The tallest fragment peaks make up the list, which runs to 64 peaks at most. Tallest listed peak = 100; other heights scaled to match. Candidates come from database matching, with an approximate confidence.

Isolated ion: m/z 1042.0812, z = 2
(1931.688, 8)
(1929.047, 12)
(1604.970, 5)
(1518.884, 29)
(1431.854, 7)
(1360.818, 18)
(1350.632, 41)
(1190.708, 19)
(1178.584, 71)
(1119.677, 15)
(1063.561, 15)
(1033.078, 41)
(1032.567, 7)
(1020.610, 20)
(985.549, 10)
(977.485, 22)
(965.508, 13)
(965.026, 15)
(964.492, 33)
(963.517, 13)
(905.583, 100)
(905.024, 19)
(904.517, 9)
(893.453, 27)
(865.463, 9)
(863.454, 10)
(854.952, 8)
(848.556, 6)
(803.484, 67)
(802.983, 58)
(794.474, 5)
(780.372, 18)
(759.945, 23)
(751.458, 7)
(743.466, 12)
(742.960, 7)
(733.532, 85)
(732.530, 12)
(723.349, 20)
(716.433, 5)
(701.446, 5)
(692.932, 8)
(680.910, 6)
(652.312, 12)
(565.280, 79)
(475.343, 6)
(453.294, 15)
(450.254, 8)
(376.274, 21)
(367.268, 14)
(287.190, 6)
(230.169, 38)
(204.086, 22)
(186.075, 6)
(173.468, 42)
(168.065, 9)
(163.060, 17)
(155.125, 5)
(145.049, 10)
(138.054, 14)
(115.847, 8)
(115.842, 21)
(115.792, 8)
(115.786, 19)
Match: [+229.1629]-GYDSAGLAVDGDK[+229.1629]K[+229.1629]
ID confidence: very high
Modified residues: a TMT 6/10/11-plex tag on the N-terminus, a TMT 6/10/11-plex tag on K13 and a TMT 6/10/11-plex tag on K14 | Formula: C83[13C]12H154N19[15N]3O29 | Monoisotopic mass: 2082.1566 Da | Precursor error: -4.2 ppm | Explained intensity: 58% | Protein match: glutamine--fructose-6-phosphate transaminase (isomerizing) (CTHT_0003740, G0RZP9) | Position in protein: 83-96 | Species: Chaetomium thermophilum
Assigned peaks: 230.169 (intact tag), 287.190 (b1), 376.274 (y1), 450.254 (b2), 565.280 (b3), 652.312 (b4), 680.910 (y9 2+), 716.433 (y10 2+), 723.349 (b5), 733.532 (y2), 759.945 (y11 2+), 780.372 (b6), 848.556 (y3), 865.463 (a7), 893.453 (b7), 905.583 (y4), 964.492 (b8), 1020.610 (y5), 1033.078 (parent-H2O 2+), 1063.561 (b9), 1119.677 (y6), 1178.584 (b10), 1190.708 (y7), 1350.632 (b12), 1360.818 (y9), 1431.854 (y10), 1518.884 (y11)

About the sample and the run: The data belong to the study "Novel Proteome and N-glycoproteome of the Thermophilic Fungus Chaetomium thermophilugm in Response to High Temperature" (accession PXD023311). This sample is of Thermochaetoides thermophila origin. Sample details: strain: CGMCC 3.17990; material: mycelium; medium: CCM medium; time: 3 days growth; temperature: 30, 50 and 55 °C mixed in one TMT set; fraction: 14. Peptides were generated by digestion with trypsin. MS/MS on Q Exactive Plus, fragmentation by HCD.